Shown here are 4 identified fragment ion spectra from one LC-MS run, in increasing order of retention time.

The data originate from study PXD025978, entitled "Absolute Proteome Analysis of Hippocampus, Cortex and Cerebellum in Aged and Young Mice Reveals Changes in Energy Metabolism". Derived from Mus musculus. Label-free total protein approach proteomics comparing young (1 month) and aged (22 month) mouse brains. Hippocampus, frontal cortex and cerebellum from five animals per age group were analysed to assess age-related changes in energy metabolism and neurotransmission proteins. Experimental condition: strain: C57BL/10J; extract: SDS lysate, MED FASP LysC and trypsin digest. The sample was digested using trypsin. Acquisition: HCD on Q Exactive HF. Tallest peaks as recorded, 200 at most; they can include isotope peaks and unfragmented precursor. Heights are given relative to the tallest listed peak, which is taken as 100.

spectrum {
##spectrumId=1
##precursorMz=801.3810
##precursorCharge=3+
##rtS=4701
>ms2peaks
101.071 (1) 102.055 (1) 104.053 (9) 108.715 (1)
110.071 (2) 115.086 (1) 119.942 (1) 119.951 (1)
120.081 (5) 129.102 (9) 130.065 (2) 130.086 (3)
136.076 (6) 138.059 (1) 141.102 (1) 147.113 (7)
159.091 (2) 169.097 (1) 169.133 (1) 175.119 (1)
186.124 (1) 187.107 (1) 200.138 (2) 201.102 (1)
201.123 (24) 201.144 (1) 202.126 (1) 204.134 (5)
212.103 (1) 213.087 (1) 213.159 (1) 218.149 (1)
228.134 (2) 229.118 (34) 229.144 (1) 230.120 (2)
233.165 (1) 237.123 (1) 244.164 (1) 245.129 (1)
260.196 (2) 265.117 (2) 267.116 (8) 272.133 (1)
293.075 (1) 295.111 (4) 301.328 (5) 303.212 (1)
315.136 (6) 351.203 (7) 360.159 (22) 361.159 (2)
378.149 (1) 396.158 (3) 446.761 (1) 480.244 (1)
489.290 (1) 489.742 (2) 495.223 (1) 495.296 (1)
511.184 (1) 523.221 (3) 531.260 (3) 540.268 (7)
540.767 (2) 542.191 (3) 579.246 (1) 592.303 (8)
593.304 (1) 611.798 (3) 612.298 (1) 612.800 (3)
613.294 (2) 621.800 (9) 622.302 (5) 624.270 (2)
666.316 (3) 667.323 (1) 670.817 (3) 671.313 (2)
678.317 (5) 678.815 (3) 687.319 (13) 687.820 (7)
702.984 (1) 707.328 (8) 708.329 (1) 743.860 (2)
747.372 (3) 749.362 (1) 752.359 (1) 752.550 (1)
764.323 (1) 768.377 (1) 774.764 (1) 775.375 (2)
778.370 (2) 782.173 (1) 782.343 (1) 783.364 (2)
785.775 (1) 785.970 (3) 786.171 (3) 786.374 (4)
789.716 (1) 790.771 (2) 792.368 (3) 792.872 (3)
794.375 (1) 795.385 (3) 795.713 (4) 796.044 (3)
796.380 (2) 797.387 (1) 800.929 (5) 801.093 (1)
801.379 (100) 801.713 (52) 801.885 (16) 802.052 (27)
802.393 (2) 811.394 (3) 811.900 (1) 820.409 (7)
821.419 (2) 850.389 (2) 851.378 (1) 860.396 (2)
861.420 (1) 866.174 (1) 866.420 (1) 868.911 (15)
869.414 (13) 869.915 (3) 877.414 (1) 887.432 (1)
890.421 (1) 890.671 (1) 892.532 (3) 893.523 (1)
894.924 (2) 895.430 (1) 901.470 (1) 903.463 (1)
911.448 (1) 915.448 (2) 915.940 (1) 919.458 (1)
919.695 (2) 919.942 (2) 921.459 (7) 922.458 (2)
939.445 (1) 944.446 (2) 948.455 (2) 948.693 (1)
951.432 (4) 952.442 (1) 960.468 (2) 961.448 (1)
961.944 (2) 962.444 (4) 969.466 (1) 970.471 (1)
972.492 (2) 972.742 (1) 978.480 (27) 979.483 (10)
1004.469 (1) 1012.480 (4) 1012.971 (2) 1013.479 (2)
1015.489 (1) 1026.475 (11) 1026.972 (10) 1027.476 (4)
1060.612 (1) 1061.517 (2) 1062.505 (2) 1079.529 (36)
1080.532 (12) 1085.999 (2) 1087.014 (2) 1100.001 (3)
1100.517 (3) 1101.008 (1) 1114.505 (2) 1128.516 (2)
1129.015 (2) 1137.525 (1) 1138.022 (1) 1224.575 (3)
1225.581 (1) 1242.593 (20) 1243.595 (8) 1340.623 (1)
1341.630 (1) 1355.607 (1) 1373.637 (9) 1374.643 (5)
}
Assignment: RDSLGSFSTRDASLQDWEFGK (highly likely)
Monoisotopic mass: 2401.1299 Da; Mass error: -3.6 ppm; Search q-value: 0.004; Taxon: Mus musculus
Ions assigned: {"101.071": "immonium Q", "102.055": "immonium E", "120.081": "immonium F", "129.102": "y(1)-H2O", "130.086": "y(1)-NH3", "147.113": "y(1)", "159.091": "immonium W", "186.124": "y(2)-H2O", "187.107": "y(2)-NH3", "204.134": "y(2)", "272.133": "b(2)", "351.203": "y(3)", "480.244": "y(4)", "611.798": "b(11)^2+", "612.298": "b(11)^2+ iso1", "666.316": "y(5)", "667.323": "y(5) iso1", "747.372": "b(14)^2+", "764.323": "y(6)-NH3", "795.385": "parent-H2O^3+", "795.713": "parent-H2O^3+ iso1", "796.044": "parent-H2O^3+ iso2", "796.380": "parent-H2O^3+ iso3", "801.379": "parent^3+", "801.713": "parent^3+ iso1", "802.052": "parent^3+ iso2", "802.393": "parent^3+ iso3", "811.394": "b(15)^2+", "811.900": "b(15)^2+ iso1", "850.389": "b(8)", "860.396": "b(16)-NH3^2+", "868.911": "b(16)^2+", "869.414": "b(16)^2+ iso1", "869.915": "b(16)^2+ iso2", "951.432": "b(9)", "952.442": "b(9) iso1", "961.944": "b(17)^2+", "962.444": "b(17)^2+ iso1", "1004.469": "y(8)-H2O", "1026.475": "b(18)^2+", "1026.972": "b(18)^2+ iso1", "1027.476": "b(18)^2+ iso2", "1100.001": "b(19)^2+", "1114.505": "y(20)-H2O^2+", "1128.516": "b(20)^2+", "1129.015": "b(20)^2+ iso1"}

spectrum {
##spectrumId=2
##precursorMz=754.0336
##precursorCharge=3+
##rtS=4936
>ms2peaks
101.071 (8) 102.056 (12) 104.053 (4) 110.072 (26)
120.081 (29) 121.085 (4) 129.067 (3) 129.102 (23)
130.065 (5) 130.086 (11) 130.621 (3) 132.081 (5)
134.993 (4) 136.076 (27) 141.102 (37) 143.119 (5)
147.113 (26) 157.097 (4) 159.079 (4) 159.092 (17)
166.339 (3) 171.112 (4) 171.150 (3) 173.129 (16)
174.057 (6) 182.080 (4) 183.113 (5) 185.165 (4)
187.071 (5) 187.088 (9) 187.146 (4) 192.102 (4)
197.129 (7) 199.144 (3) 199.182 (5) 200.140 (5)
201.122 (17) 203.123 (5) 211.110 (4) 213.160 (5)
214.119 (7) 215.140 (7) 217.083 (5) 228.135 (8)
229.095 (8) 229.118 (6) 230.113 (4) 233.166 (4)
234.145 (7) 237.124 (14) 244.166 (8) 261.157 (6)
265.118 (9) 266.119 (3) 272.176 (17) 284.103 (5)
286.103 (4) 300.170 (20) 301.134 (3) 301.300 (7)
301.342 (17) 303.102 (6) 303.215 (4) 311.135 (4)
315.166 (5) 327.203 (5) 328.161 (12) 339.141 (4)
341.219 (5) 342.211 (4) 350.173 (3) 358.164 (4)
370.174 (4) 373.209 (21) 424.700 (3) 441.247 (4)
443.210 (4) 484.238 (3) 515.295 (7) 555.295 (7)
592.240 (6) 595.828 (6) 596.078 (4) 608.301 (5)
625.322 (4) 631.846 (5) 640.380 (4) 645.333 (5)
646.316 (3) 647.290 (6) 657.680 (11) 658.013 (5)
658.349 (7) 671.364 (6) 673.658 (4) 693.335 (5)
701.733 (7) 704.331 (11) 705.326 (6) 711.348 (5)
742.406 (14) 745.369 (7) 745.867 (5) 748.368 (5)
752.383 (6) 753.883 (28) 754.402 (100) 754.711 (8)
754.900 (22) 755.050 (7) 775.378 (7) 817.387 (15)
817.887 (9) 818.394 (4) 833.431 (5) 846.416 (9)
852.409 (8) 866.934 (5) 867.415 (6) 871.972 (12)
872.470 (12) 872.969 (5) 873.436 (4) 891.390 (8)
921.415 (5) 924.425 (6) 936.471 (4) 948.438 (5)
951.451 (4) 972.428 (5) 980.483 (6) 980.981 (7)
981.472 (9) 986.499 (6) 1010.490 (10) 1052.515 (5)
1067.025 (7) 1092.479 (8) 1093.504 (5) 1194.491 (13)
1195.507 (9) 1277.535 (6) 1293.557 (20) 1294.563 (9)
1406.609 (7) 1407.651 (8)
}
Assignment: LWNNVNLIVTSDHGMTQCSK (highly likely)
Monoisotopic mass: 2259.0776 Da; Mass error: +0.6 ppm; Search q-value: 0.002; Taxon: Mus musculus
Ions assigned: {"101.071": "immonium Q", "104.053": "immonium M", "110.072": "immonium H", "129.102": "y(1)-H2O", "130.086": "y(1)-NH3", "147.113": "y(1)", "159.092": "immonium W", "234.145": "y(2)", "272.176": "a(2)", "300.170": "b(2)", "327.203": "internal VNL", "328.161": "internal NNV", "341.219": "internal NLI", "441.247": "internal NVNL", "647.290": "y(12)^2+", "745.369": "b(13)-NH3^2+", "745.867": "b(13)-NH3^2+ iso1", "748.368": "parent-NH3^3+", "817.387": "y(15)^2+", "817.887": "y(15)^2+ iso1", "818.394": "y(15)^2+ iso2", "891.390": "y(8)", "1194.491": "y(11)", "1293.557": "y(12)", "1294.563": "y(12) iso1"}

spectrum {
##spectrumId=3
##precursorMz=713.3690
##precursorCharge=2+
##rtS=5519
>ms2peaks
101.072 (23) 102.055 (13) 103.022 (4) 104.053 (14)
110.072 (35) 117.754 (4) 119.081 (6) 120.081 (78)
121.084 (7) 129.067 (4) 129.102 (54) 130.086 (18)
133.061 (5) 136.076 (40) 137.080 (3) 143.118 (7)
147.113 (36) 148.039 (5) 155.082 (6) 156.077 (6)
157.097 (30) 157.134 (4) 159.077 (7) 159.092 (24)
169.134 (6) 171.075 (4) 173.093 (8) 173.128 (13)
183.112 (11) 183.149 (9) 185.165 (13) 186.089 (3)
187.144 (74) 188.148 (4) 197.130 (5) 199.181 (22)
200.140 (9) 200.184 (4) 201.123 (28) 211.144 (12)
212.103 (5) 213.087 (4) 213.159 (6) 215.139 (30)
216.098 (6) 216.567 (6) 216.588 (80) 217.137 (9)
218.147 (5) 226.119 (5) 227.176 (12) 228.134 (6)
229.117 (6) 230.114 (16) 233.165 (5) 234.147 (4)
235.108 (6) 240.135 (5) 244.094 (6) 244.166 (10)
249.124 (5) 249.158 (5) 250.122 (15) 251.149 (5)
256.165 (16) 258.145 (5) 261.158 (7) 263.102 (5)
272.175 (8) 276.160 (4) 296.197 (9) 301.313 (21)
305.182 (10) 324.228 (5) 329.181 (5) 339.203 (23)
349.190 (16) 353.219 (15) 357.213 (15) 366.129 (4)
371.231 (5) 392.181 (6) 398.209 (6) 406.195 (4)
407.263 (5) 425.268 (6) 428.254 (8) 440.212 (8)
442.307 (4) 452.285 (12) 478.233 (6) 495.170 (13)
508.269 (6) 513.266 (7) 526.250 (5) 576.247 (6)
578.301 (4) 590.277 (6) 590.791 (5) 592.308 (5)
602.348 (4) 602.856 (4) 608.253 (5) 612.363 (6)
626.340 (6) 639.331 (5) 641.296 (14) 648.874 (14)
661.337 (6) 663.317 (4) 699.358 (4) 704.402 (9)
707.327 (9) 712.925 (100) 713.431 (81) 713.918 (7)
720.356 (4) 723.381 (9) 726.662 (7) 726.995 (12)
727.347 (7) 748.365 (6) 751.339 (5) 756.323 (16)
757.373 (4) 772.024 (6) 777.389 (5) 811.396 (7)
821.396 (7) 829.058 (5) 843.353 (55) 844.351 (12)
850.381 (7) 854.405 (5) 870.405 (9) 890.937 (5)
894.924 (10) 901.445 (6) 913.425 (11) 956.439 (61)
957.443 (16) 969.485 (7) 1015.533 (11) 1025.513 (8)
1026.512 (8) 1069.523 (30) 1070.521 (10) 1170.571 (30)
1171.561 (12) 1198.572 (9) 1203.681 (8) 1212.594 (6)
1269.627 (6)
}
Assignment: GVVTLLSDYEVCK (almost certain)
Monoisotopic mass: 1424.7221 Da; Mass error: +0.9 ppm; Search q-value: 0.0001
Ions assigned: {"102.055": "immonium E", "129.102": "a(2)", "130.086": "y(1)-NH3", "136.076": "immonium Y", "137.080": "immonium Y iso1", "147.113": "y(1)", "157.097": "b(2)", "250.122": "y(2)", "256.165": "b(3)", "339.203": "b(4)-H2O", "349.190": "y(3)", "357.213": "b(4)", "366.129": "internal SDY", "392.181": "internal YEV", "452.285": "b(5)-H2O", "478.233": "y(4)", "495.170": "internal SDYE", "641.296": "y(5)", "756.323": "y(6)", "843.353": "y(7)", "844.351": "y(7) iso1", "956.439": "y(8)", "957.443": "y(8) iso1", "1069.523": "y(9)", "1070.521": "y(9) iso1", "1170.571": "y(10)"}

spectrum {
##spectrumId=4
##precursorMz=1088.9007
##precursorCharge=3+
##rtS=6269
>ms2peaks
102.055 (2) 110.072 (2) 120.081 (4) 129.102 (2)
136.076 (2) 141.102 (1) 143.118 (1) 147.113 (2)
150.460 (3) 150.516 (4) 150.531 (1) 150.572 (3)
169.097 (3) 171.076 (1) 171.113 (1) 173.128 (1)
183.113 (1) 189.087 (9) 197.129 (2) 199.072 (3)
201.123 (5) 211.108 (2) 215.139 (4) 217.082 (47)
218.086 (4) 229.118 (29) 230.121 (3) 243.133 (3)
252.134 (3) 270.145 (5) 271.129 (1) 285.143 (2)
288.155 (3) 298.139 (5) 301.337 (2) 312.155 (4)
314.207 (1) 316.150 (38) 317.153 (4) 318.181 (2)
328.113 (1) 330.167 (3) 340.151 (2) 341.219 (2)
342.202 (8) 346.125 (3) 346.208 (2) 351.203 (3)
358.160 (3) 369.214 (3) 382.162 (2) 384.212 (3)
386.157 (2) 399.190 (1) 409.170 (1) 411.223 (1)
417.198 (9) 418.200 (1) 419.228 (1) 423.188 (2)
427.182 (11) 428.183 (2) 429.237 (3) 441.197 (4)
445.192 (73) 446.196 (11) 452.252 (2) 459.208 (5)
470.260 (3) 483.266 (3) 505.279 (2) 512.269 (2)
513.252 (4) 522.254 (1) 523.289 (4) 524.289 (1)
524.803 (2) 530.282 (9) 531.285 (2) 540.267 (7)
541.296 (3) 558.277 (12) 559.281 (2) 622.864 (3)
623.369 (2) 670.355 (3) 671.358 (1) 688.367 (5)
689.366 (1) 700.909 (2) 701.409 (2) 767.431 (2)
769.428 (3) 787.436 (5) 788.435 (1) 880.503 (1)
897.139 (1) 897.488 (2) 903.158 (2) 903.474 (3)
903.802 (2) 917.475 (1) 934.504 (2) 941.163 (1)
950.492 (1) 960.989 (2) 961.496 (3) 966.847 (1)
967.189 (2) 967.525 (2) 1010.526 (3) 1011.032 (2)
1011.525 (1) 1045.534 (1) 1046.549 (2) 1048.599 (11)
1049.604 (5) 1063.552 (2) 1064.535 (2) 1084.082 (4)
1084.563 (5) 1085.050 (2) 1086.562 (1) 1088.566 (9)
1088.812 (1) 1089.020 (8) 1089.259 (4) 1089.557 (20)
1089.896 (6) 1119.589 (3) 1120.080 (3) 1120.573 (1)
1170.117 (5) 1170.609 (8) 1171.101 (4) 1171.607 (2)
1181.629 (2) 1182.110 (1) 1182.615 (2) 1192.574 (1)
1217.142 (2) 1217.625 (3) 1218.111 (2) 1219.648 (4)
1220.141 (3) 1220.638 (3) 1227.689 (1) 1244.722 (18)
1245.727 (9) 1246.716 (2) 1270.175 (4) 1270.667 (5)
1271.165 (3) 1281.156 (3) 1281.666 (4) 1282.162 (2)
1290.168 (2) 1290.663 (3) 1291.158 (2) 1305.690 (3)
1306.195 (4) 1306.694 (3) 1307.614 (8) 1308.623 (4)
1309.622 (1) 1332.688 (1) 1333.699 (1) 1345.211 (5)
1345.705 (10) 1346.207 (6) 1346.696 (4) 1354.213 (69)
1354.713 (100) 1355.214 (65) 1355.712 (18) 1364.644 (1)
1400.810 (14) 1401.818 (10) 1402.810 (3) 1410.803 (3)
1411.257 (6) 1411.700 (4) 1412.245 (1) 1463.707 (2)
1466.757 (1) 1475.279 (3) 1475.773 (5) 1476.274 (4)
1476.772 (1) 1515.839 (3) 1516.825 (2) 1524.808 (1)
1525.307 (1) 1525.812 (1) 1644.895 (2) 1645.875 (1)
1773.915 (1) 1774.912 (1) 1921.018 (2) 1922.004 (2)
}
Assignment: SEVEIPATVTAFVFEEDGVPVPALRQHAQK (almost certain)
Monoisotopic mass: 3263.6826 Da; Mass error: -0.7 ppm; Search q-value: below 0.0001; Taxon: Mus musculus
Ions assigned: {"102.055": "immonium E", "110.072": "immonium H", "120.081": "immonium F", "129.102": "y(1)-H2O", "141.102": "internal PA-CO", "147.113": "y(1)", "169.097": "internal PA", "173.128": "internal TV-CO", "183.113": "internal TV-H2O", "189.087": "a(2)", "197.129": "internal VP", "199.072": "b(2)-H2O", "201.123": "internal TV", "211.108": "internal EV-H2O", "215.139": "internal EI-CO", "217.082": "b(2)", "218.086": "b(2) iso1", "229.118": "internal EV", "230.121": "internal EV iso1", "243.133": "internal EI", "252.134": "internal PAT-H2O", "270.145": "internal PAT", "288.155": "a(3)", "298.139": "b(3)-H2O", "316.150": "b(3)", "317.153": "b(3) iso1", "318.181": "internal AFV", "340.151": "internal EVE-H2O", "342.202": "internal VEI", "346.208": "y(3)", "358.160": "internal EVE", "369.214": "internal PATV", "384.212": "y(6)^2+", "411.223": "internal EIPA", "417.198": "a(4)", "418.200": "a(4) iso1", "419.228": "internal VTAF", "427.182": "b(4)-H2O", "428.183": "b(4)-H2O iso1", "445.192": "b(4)", "446.196": "b(4) iso1", "470.260": "internal PATVT", "483.266": "y(4)", "524.803": "y(9)^2+", "530.282": "a(5)", "531.285": "a(5) iso1", "540.267": "b(5)-H2O", "541.296": "internal PATVTA", "558.277": "b(5)", "559.281": "b(5) iso1", "622.864": "y(11)^2+", "623.369": "y(11)^2+ iso1", "700.909": "y(13)^2+", "701.409": "y(13)^2+ iso1", "767.431": "y(6)", "880.503": "y(7)", "960.989": "y(17)^2+", "961.496": "y(17)^2+ iso1", "1010.526": "y(18)^2+", "1011.032": "y(18)^2+ iso1", "1011.525": "y(18)^2+ iso2", "1048.599": "y(9)", "1049.604": "y(9) iso1", "1084.082": "y(19)^2+", "1119.589": "y(20)^2+", "1170.117": "y(21)^2+", "1170.609": "y(21)^2+ iso1", "1171.101": "y(21)^2+ iso2", "1171.607": "y(21)^2+ iso3", "1219.648": "y(22)^2+", "1220.141": "y(22)^2+ iso1", "1220.638": "y(22)^2+ iso2", "1227.689": "y(11)-NH3", "1244.722": "y(11)", "1245.727": "y(11) iso1", "1270.175": "y(23)^2+", "1270.667": "y(23)^2+ iso1", "1271.165": "y(23)^2+ iso2", "1305.690": "y(24)^2+", "1306.195": "y(24)^2+ iso1", "1306.694": "y(24)^2+ iso2", "1345.211": "y(25)-H2O^2+", "1345.705": "y(25)-NH3^2+", "1346.207": "y(25)-NH3^2+ iso1", "1354.213": "y(25)^2+", "1354.713": "y(25)^2+ iso1", "1355.214": "y(25)^2+ iso2", "1355.712": "y(25)^2+ iso3", "1400.810": "y(13)", "1401.818": "y(13) iso1", "1402.810": "y(13) iso2", "1466.757": "y(27)-NH3^2+", "1475.279": "y(27)^2+", "1475.773": "y(27)^2+ iso1", "1476.274": "y(27)^2+ iso2", "1476.772": "y(27)^2+ iso3", "1515.839": "y(14)", "1524.808": "y(28)^2+", "1525.307": "y(28)^2+ iso1", "1525.812": "y(28)^2+ iso2", "1644.895": "y(15)", "1773.915": "y(16)", "1774.912": "y(16) iso1"}